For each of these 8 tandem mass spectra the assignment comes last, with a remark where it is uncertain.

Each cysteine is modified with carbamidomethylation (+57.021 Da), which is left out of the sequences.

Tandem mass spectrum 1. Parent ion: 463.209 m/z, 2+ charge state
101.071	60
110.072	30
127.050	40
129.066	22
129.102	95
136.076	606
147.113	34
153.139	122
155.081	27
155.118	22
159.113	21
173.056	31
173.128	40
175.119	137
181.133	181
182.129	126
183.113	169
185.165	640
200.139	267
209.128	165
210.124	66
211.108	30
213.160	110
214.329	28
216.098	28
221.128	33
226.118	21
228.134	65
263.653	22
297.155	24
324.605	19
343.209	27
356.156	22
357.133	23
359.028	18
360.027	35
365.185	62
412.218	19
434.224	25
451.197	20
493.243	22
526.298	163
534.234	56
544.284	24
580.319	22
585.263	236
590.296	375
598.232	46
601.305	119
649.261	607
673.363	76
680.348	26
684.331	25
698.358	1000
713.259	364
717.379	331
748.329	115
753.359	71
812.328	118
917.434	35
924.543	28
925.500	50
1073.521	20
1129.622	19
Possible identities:
#1 LVDM[Dioxidation]MER | less likely
#2 LVDMM[Dioxidation]ER | less likely
Peak identities (top candidate):
101.071	60 <?>
110.072	30 <?>
127.050	40 <?>
129.066	22 <?>
129.102	95 <?>
136.076	606 <?>
147.113	34 <?>
153.139	122 <?>
155.081	27 <?>
155.118	22 <?>
159.113	21 <?>
173.056	31 <?>
173.128	40 <?>
175.119	137 <y1>
181.133	181 <?>
182.129	126 <?>
183.113	169 <?>
185.165	640 <a2>
200.139	267 <?>
209.128	165 <?>
210.124	66 <?>
211.108	30 <?>
213.160	110 <b2>
214.329	28 <?>
216.098	28 <?>
221.128	33 <?>
226.118	21 <?>
228.134	65 <?>
263.653	22 <?>
297.155	24 <?>
324.605	19 <?>
343.209	27 <?>
356.156	22 <?>
357.133	23 <y5 2+>
359.028	18 <?>
360.027	35 <?>
365.185	62 <?>
412.218	19 <?>
434.224	25 <?>
451.197	20 <?>
493.243	22 <?>
526.298	163 <?>
534.234	56 <?>
544.284	24 <?>
580.319	22 <?>
585.263	236 <?>
590.296	375 <?>
598.232	46 <y4>
601.305	119 <?>
649.261	607 <?>
673.363	76 <?>
680.348	26 <?>
684.331	25 <?>
698.358	1000 <?>
713.259	364 <y5>
717.379	331 <?>
748.329	115 <?>
753.359	71 <?>
812.328	118 <y6>
917.434	35 <?>
924.543	28 <?>
925.500	50 <?>
1073.521	20 <?>
1129.622	19 <?>

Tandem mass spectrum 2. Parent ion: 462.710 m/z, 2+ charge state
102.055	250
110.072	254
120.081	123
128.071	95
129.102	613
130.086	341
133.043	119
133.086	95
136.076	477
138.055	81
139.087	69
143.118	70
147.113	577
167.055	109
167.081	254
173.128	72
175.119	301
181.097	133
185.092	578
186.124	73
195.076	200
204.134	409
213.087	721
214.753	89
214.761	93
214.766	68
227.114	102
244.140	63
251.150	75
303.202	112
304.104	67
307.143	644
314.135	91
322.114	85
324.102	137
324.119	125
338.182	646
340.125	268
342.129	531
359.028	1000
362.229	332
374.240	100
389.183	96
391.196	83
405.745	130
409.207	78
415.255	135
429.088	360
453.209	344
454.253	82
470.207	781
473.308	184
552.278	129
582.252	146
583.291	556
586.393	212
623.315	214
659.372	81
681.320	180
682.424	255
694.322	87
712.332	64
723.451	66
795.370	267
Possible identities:
#1 [Delta:H(2)C(2)]-EGEIYCK | about even
Peak identities:
102.055	250 <imm E>
110.072	254 <?>
120.081	123 <?>
128.071	95 <a1>
129.102	613 <y1-H2O>
130.086	341 <y1-NH3>
133.043	119 <imm C(cam)>
133.086	95 <?>
136.076	477 <imm Y>
138.055	81 <?>
139.087	69 <?>
143.118	70 <?>
147.113	577 <y1>
167.055	109 <?>
167.081	254 <?>
173.128	72 <?>
175.119	301 <?>
181.097	133 <?>
185.092	578 <a2>
186.124	73 <?>
195.076	200 <b2-H2O>
204.134	409 <?>
213.087	721 <b2>
214.753	89 <?>
214.761	93 <?>
214.766	68 <?>
227.114	102 <?>
244.140	63 <?>
251.150	75 <?>
303.202	112 <?>
304.104	67 <?>
307.143	644 <y2>
314.135	91 <a3>
322.114	85 <?>
324.102	137 <?>
324.119	125 <b3-H2O>
338.182	646 <?>
340.125	268 <?>
342.129	531 <b3>
359.028	1000 <?>
362.229	332 <?>
374.240	100 <?>
389.183	96 <?>
391.196	83 <?>
405.745	130 <?>
409.207	78 <?>
415.255	135 <?>
429.088	360 <?>
453.209	344 <?>
454.253	82 <?>
470.207	781 <y3>
473.308	184 <?>
552.278	129 <?>
582.252	146 <?>
583.291	556 <y4>
586.393	212 <?>
623.315	214 <?>
659.372	81 <?>
681.320	180 <?>
682.424	255 <?>
694.322	87 <y5-H2O>
712.332	64 <y5>
723.451	66 <?>
795.370	267 <?>

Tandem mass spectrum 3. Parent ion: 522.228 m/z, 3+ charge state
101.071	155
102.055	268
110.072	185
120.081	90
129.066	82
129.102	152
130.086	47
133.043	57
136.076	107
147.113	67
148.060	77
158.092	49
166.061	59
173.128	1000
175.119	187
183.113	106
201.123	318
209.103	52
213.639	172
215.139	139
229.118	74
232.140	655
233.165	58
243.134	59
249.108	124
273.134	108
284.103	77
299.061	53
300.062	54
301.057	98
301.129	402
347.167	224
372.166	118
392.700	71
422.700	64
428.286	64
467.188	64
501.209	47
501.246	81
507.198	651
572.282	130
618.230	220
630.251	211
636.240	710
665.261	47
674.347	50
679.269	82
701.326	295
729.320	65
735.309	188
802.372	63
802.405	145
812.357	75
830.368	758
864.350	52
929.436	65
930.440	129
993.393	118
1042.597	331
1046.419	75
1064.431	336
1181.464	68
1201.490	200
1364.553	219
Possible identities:
#1 TVYHAEEVQ[Deamidated]CDGR | almost certain
Peak identities:
101.071	155 <?>
102.055	268 <imm E>
110.072	185 <imm H>
120.081	90 <?>
129.066	82 <?>
129.102	152 <?>
130.086	47 <?>
133.043	57 <imm C(cam)>
136.076	107 <imm Y>
147.113	67 <?>
148.060	77 <?>
158.092	49 <y1-NH3>
166.061	59 <?>
173.128	1000 <a2>
175.119	187 <y1>
183.113	106 <b2-H2O>
201.123	318 <b2>
209.103	52 <int. HA>
213.639	172 <?>
215.139	139 <?>
229.118	74 <int. EV>
232.140	655 <y2>
233.165	58 <?>
243.134	59 <?>
249.108	124 <?>
273.134	108 <int. YH-CO>
284.103	77 <?>
299.061	53 <?>
300.062	54 <?>
301.057	98 <?>
301.129	402 <int. YH>
347.167	224 <y3>
372.166	118 <int. YHA>
392.700	71 <?>
422.700	64 <?>
428.286	64 <?>
467.188	64 <int. HAEE>
501.209	47 <int. YHAE>
501.246	81 <b4>
507.198	651 <y4>
572.282	130 <b5>
618.230	220 <y5-H2O>
630.251	211 <?>
636.240	710 <y5>
665.261	47 <?>
674.347	50 <?>
679.269	82 <?>
701.326	295 <b6>
729.320	65 <?>
735.309	188 <y6>
802.372	63 <a7>
802.405	145 <?>
812.357	75 <b7-H2O>
830.368	758 <b7>
864.350	52 <y7>
929.436	65 <b8>
930.440	129 <?>
993.393	118 <y8>
1042.597	331 <?>
1046.419	75 <y9-H2O>
1064.431	336 <y9>
1181.464	68 <?>
1201.490	200 <y10>
1364.553	219 <y11>

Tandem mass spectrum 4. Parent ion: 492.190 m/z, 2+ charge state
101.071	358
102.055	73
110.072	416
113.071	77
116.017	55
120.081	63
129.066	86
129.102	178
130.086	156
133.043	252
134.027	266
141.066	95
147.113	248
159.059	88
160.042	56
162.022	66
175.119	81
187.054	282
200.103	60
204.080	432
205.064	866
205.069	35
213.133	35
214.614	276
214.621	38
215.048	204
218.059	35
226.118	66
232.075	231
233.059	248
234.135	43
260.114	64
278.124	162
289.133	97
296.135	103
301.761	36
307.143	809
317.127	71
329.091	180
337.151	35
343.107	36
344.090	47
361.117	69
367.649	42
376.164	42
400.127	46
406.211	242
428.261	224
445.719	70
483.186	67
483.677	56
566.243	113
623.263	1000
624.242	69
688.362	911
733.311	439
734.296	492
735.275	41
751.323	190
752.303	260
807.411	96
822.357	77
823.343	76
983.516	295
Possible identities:
#1 CAQ[Deamidated]GCVCK | more likely than not
Peak identities:
101.071	358 <?>
102.055	73 <?>
110.072	416 <?>
113.071	77 <?>
116.017	55 <?>
120.081	63 <?>
129.066	86 <?>
129.102	178 <y1-H2O>
130.086	156 <y1-NH3>
133.043	252 <a1>
134.027	266 <?>
141.066	95 <?>
147.113	248 <y1>
159.059	88 <?>
160.042	56 <?>
162.022	66 <?>
175.119	81 <?>
187.054	282 <?>
200.103	60 <?>
204.080	432 <a2>
205.064	866 <?>
205.069	35 <?>
213.133	35 <?>
214.614	276 <?>
214.621	38 <?>
215.048	204 <?>
218.059	35 <?>
226.118	66 <?>
232.075	231 <b2>
233.059	248 <?>
234.135	43 <?>
260.114	64 <?>
278.124	162 <?>
289.133	97 <y2-H2O>
296.135	103 <?>
301.761	36 <?>
307.143	809 <y2>
317.127	71 <int. GCV>
329.091	180 <?>
337.151	35 <?>
343.107	36 <b3-H2O>
344.090	47 <b3-NH3>
361.117	69 <b3>
367.649	42 <?>
376.164	42 <?>
400.127	46 <b4-H2O>
406.211	242 <y3>
428.261	224 <?>
445.719	70 <?>
483.186	67 <prec-H2O 2+>
483.677	56 <prec-NH3 2+>
566.243	113 <y4>
623.263	1000 <y5>
624.242	69 <?>
688.362	911 <?>
733.311	439 <?>
734.296	492 <?>
735.275	41 <y6-NH3>
751.323	190 <?>
752.303	260 <y6>
807.411	96 <?>
822.357	77 <?>
823.343	76 <y7>
983.516	295 <?>

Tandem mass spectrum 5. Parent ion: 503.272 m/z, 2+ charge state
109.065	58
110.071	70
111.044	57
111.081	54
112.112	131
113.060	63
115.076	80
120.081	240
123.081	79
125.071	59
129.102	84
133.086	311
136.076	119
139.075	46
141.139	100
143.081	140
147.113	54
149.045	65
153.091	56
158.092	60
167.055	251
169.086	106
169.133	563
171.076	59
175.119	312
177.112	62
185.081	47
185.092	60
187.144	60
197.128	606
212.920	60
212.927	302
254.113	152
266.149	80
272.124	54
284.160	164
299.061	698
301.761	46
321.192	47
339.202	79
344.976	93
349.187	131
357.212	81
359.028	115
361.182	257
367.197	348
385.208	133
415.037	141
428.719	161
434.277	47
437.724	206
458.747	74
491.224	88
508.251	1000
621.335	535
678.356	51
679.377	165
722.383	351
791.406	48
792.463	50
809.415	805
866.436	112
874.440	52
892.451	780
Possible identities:
#1 [Delta:H(2)C(2)]-IGSTIFGER | about even
Peak identities:
109.065	58 <?>
110.071	70 <?>
111.044	57 <?>
111.081	54 <?>
112.112	131 <a1>
113.060	63 <?>
115.076	80 <?>
120.081	240 <imm F>
123.081	79 <?>
125.071	59 <?>
129.102	84 <?>
133.086	311 <?>
136.076	119 <?>
139.075	46 <?>
141.139	100 <?>
143.081	140 <?>
147.113	54 <?>
149.045	65 <?>
153.091	56 <?>
158.092	60 <y1-NH3>
167.055	251 <?>
169.086	106 <?>
169.133	563 <a2>
171.076	59 <?>
175.119	312 <y1>
177.112	62 <?>
185.081	47 <?>
185.092	60 <?>
187.144	60 <?>
197.128	606 <b2>
212.920	60 <?>
212.927	302 <?>
254.113	152 <?>
266.149	80 <b3-H2O>
272.124	54 <?>
284.160	164 <b3>
299.061	698 <?>
301.761	46 <?>
321.192	47 <?>
339.202	79 <?>
344.976	93 <?>
349.187	131 <?>
357.212	81 <a4>
359.028	115 <?>
361.182	257 <y3>
367.197	348 <b4-H2O>
385.208	133 <b4>
415.037	141 <?>
428.719	161 <?>
434.277	47 <?>
437.724	206 <?>
458.747	74 <?>
491.224	88 <y4-NH3>
508.251	1000 <y4>
621.335	535 <y5>
678.356	51 <?>
679.377	165 <?>
722.383	351 <y6>
791.406	48 <y7-H2O>
792.463	50 <?>
809.415	805 <y7>
866.436	112 <y8>
874.440	52 <?>
892.451	780 <?>

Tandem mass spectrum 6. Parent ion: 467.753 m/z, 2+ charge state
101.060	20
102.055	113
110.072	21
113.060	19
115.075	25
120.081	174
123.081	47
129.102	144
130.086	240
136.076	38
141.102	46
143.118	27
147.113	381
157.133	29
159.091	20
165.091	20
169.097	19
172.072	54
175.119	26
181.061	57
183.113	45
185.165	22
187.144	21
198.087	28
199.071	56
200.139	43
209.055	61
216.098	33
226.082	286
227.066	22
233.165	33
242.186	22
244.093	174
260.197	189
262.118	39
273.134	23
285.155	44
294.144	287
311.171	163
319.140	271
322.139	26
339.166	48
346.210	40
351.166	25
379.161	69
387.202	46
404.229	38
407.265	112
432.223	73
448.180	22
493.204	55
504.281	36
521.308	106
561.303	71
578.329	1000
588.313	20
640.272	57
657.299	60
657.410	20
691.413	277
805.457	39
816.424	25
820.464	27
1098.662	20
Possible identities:
#1 ENIGNFIK | almost certain
Peak identities:
101.060	20 <?>
102.055	113 <a1>
110.072	21 <?>
113.060	19 <?>
115.075	25 <?>
120.081	174 <imm F>
123.081	47 <?>
129.102	144 <y1-H2O>
130.086	240 <y1-NH3>
136.076	38 <?>
141.102	46 <?>
143.118	27 <?>
147.113	381 <y1>
157.133	29 <?>
159.091	20 <?>
165.091	20 <?>
169.097	19 <?>
172.072	54 <int. GN>
175.119	26 <?>
181.061	57 <?>
183.113	45 <?>
185.165	22 <?>
187.144	21 <?>
198.087	28 <?>
199.071	56 <?>
200.139	43 <?>
209.055	61 <?>
216.098	33 <a2>
226.082	286 <b2-H2O>
227.066	22 <b2-NH3>
233.165	33 <?>
242.186	22 <y2-H2O>
244.093	174 <b2>
260.197	189 <y2>
262.118	39 <int. NF>
273.134	23 <?>
285.155	44 <int. NIG>
294.144	287 <?>
311.171	163 <?>
319.140	271 <int. GNF>
322.139	26 <?>
339.166	48 <b3-H2O>
346.210	40 <y6 2+>
351.166	25 <?>
379.161	69 <?>
387.202	46 <?>
404.229	38 <?>
407.265	112 <y3>
432.223	73 <int. IGNF>
448.180	22 <?>
493.204	55 <?>
504.281	36 <y4-NH3>
521.308	106 <y4>
561.303	71 <y5-NH3>
578.329	1000 <y5>
588.313	20 <?>
640.272	57 <?>
657.299	60 <b6-H2O>
657.410	20 <?>
691.413	277 <y6>
805.457	39 <y7>
816.424	25 <?>
820.464	27 <?>
1098.662	20 <?>

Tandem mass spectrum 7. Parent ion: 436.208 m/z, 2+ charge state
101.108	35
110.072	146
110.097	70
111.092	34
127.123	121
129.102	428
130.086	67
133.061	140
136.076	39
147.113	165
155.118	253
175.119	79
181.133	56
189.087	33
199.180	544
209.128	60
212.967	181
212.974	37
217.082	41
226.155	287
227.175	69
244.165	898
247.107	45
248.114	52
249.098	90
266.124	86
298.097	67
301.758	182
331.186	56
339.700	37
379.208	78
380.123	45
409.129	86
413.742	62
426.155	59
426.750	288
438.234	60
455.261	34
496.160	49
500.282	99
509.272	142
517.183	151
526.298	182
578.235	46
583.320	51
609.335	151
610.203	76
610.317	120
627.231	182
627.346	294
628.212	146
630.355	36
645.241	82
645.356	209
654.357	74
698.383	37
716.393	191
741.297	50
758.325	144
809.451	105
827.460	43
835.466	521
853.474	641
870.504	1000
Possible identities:
#1 IIQHCSN | highly likely
Peak identities:
101.108	35 <?>
110.072	146 <imm H>
110.097	70 <?>
111.092	34 <?>
127.123	121 <?>
129.102	428 <?>
130.086	67 <?>
133.061	140 <y1>
136.076	39 <?>
147.113	165 <?>
155.118	253 <?>
175.119	79 <?>
181.133	56 <?>
189.087	33 <?>
199.180	544 <a2>
209.128	60 <?>
212.967	181 <?>
212.974	37 <?>
217.082	41 <?>
226.155	287 <?>
227.175	69 <b2>
244.165	898 <?>
247.107	45 <?>
248.114	52 <?>
249.098	90 <?>
266.124	86 <?>
298.097	67 <?>
301.758	182 <?>
331.186	56 <?>
339.700	37 <?>
379.208	78 <?>
380.123	45 <y3>
409.129	86 <?>
413.742	62 <?>
426.155	59 <?>
426.750	288 <?>
438.234	60 <?>
455.261	34 <?>
496.160	49 <?>
500.282	99 <?>
509.272	142 <?>
517.183	151 <y4>
526.298	182 <?>
578.235	46 <?>
583.320	51 <?>
609.335	151 <?>
610.203	76 <?>
610.317	120 <?>
627.231	182 <y5-H2O>
627.346	294 <?>
628.212	146 <y5-NH3>
630.355	36 <?>
645.241	82 <y5>
645.356	209 <?>
654.357	74 <?>
698.383	37 <?>
716.393	191 <?>
741.297	50 <y6-NH3>
758.325	144 <y6>
809.451	105 <?>
827.460	43 <?>
835.466	521 <?>
853.474	641 <?>
870.504	1000 <?>

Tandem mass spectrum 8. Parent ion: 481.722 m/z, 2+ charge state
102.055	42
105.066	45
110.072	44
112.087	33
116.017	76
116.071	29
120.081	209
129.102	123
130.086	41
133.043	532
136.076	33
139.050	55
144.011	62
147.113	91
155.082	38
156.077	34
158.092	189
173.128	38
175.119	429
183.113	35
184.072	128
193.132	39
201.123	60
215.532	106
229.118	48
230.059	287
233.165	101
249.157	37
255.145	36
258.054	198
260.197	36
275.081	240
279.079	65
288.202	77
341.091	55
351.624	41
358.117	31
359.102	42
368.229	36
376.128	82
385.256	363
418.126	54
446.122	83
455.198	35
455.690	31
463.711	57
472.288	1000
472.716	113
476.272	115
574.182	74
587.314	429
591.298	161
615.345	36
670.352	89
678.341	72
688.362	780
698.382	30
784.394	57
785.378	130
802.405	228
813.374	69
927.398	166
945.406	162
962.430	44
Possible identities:
#1 CNTDSPLR | almost certain
Peak identities:
102.055	42 <?>
105.066	45 <?>
110.072	44 <?>
112.087	33 <imm R-NH3>
116.017	76 <?>
116.071	29 <?>
120.081	209 <?>
129.102	123 <?>
130.086	41 <?>
133.043	532 <a1>
136.076	33 <?>
139.050	55 <?>
144.011	62 <?>
147.113	91 <?>
155.082	38 <?>
156.077	34 <?>
158.092	189 <y1-NH3>
173.128	38 <?>
175.119	429 <y1>
183.113	35 <?>
184.072	128 <?>
193.132	39 <?>
201.123	60 <?>
215.532	106 <?>
229.118	48 <?>
230.059	287 <?>
233.165	101 <?>
249.157	37 <?>
255.145	36 <?>
258.054	198 <b2-NH3>
260.197	36 <?>
275.081	240 <b2>
279.079	65 <?>
288.202	77 <y2>
341.091	55 <?>
351.624	41 <?>
358.117	31 <b3-H2O>
359.102	42 <b3-NH3>
368.229	36 <y3-NH3>
376.128	82 <b3>
385.256	363 <y3>
418.126	54 <?>
446.122	83 <?>
455.198	35 <?>
455.690	31 <?>
463.711	57 <?>
472.288	1000 <y4>
472.716	113 <prec-H2O 2+>
476.272	115 <?>
574.182	74 <?>
587.314	429 <y5>
591.298	161 <?>
615.345	36 <?>
670.352	89 <y6-H2O>
678.341	72 <?>
688.362	780 <y6>
698.382	30 <?>
784.394	57 <y7-H2O>
785.378	130 <y7-NH3>
802.405	228 <y7>
813.374	69 <?>
927.398	166 <?>
945.406	162 <?>
962.430	44 <prec>

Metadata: The biological material was derived from Homo sapiens. Protease for the digest: trypsin. These spectra were measured on Q Exactive HF. Note that fragments of known charge are reported as if singly charged.